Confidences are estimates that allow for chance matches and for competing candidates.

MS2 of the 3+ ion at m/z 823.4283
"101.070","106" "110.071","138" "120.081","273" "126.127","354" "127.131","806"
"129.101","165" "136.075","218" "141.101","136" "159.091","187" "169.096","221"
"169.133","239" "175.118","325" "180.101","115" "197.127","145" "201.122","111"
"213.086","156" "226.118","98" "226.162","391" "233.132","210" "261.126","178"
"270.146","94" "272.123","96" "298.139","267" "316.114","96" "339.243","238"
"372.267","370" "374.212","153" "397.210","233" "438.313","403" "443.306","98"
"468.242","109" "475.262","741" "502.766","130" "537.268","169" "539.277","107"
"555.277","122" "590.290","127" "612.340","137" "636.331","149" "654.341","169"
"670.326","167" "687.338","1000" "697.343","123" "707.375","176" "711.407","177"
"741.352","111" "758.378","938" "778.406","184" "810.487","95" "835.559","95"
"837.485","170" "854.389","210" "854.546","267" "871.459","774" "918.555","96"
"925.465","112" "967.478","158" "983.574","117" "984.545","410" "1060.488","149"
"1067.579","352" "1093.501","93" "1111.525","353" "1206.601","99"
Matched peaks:
175.12 → y1 +R
374.21 → y3 +AQ
475.26 → y4 +T
590.29 → y5 +D
687.34 → y6 +P
758.38 → y7 +A
871.46 → y8 +L
984.55 → y9 +I
555.28 → b6
654.34 → b7 +V
925.47 → b10 +AAE
1111.53 → b12 +AD
670.33 → y6-NH3
741.35 → y7-NH3
1067.58 → y10-CH4SO
537.27 → b6-H2O
636.33 → b7-H2O
707.38 → b8-H2O
778.41 → b9-H2O
1093.50 → b12-H2O
1206.60 → b13-H2O
129.10 → a2
141.10 → int PA-CO
169.10 → int PA
213.09 → int PD
233.13 → int IM[Oxidation]-CO
261.13 → int IM[Oxidation]
270.15 → int TPA
272.12 → int AAE
298.14 → int PAE
316.11 → int EAD
397.21 → int PAEV
468.24 → int PAEVA
101.07 → Q immonium
Sequences that fit:
#1 VGTPAEVAAEADLIM[Oxidation]ILAPDTAQR	secure
Modifications: oxidation on M15 | Chemical formula: C106H178N28O37S | Calculated mass: 2467.2628 Da | Precursor mass error: +0.1 ppm | Bond coverage: 12 of 23 | Source protein: Ketol-acid reductoisomerase (NADP(+)) (ilvC, A0AA45R2K5) | Protein positions: 65-88 | Protein's organism: Actinosynnema pretiosum | Residues whose order the peaks leave open: V1-E6, A8-E10, A11-D12, L13-M15, A22-Q23

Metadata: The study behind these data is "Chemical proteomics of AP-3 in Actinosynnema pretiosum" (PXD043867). Organism: Actinosynnema pretiosum. Experimental condition: strain: ATCC 31280; material: mycelium cell lysate; genotype: wild type; extract: photoaffinity probe pull-down, streptavidin enrichment; tmt mix: dead-YNE control probe (126) and QG-YNE AP-3 probe (127). The peptides result from digestion with trypsin. MS instrument: Orbitrap Fusion Lumos | fragmentation: HCD.